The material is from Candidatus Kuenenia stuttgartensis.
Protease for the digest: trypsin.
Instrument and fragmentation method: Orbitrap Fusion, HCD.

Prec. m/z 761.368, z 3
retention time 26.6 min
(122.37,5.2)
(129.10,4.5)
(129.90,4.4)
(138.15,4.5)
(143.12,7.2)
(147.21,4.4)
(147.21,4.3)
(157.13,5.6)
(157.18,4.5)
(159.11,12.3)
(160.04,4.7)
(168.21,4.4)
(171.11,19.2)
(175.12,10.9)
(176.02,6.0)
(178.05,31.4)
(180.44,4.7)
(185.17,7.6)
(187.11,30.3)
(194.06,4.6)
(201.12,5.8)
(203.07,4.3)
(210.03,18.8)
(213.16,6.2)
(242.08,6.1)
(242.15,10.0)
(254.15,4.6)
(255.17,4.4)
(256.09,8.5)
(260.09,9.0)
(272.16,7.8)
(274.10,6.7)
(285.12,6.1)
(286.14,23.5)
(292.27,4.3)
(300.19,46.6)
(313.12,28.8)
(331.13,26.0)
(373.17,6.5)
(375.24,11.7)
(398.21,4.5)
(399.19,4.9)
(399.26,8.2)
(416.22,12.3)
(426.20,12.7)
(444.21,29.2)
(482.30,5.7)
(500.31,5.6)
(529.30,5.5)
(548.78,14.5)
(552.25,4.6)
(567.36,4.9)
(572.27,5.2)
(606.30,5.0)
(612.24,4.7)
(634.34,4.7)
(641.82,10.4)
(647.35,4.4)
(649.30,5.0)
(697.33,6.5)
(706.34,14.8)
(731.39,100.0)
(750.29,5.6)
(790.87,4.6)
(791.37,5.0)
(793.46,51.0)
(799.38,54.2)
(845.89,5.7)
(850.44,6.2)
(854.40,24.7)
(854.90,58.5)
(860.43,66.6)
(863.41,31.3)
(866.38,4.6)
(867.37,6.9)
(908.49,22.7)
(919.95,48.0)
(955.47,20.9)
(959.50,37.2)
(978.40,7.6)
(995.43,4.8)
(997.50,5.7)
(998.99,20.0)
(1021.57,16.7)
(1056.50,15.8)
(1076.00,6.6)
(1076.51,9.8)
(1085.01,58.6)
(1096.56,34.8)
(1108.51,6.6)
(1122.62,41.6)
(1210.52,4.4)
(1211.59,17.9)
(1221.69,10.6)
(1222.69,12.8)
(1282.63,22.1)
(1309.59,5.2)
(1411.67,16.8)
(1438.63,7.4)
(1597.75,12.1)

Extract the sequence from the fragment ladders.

With m/z 761.368 and charge 3+, the precursor has a neutral mass of 2281.082 Da.

y series read C-terminus first; origin at water plus a proton (19.018):
y1 175.12: +156.10 = R
y3 375.24: +200.12 = a gap consistent with L/I + S, or T + V
y5 634.34: +259.10 = a gap consistent with C(+57.02) + V, or M + Q
y6 731.39: +97.05 = P
y7 860.43: +129.04 = E
y8 959.50: +99.07 = V
y9 1096.56: +137.06 = H
y10 1211.59: +115.03 = D
y11 1282.63: +71.04 = A
y12 1411.67: +129.04 = E
y13 1597.75: +186.08 = W
From the last y ion to the whole peptide (MH+): 684.34 = a gap (residues unknown)

Reading the b ions from the N-terminus, with a proton (1.007) as the start:
b2 171.11: +170.10 = a gap consistent with A + V, or G + L/I
b3 286.14: +115.03 = D
b4 373.17: +87.03 = S
b5 444.21: +71.04 = A

Across the two ladders, b 444.21 to the complement of y 1597.75: 241.14 = a gap consistent with L/I + Q

These singly charged ions give only part of the sequence: [170.10 Da]DSA[241.14 Da]WEADHVEP[259.10 Da][200.12 Da]R.

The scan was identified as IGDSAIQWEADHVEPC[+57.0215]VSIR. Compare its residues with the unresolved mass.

170.10 = IG (calculated 170.106)
241.14 = IQ (calculated 241.143)
259.10 = C[+57.0215]V (calculated 259.099)
200.12 = SI (calculated 200.116)
The whole peptide comes to 2281.080 Da, against 2281.082 measured.

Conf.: 99%
Assigned peaks:
ion	m/z
y_1	175.12
y_3	375.24
y_5	634.34
y_6	731.39
y_7	860.43
y_8	959.50
y_9	1096.56
y_9^2	548.78
y_10	1211.59
y_10^2	606.30
y_11	1282.63
y_11^2	641.82
y_12	1411.67
y_12^2	706.34
y_13	1597.75
y_13^2	799.38
y_14^2	863.41
y_15^2	919.95
y_16^2	955.47
y_17^2	998.99
y_18^2	1056.50
y_19^2	1085.01
b_2	171.11
b_3	286.14
b_4	373.17
b_5	444.21
y_12-H2O^2	697.33
y_13-NH3^2	790.87
y_14-NH3^2	854.90
y_19-H2O^2	1076.00
y_19-NH3^2	1076.51
b_5-H2O	426.20
b_8-NH3	854.40
a_2	143.12
a_5	416.22
internal SI	201.12
internal DS	203.07
internal GDS-H2O	242.08
internal IQ	242.15
internal SAI-H2O	254.15
internal DSA-H2O	256.09
internal GDS	260.09
internal SAI	272.16
internal DSA	274.10
internal GDSA	331.13
y_13-NH3^2+i	791.37
Likely also present: SVLVTIDPEGHILK (2+, m/z 760.94): b_2 187.11, b_3 300.19, b_4 399.26, b_5 500.31, y_5 567.36, y_7 793.46, y_8 908.49, y_9 1021.57, y_10 1122.62, y_11 1221.69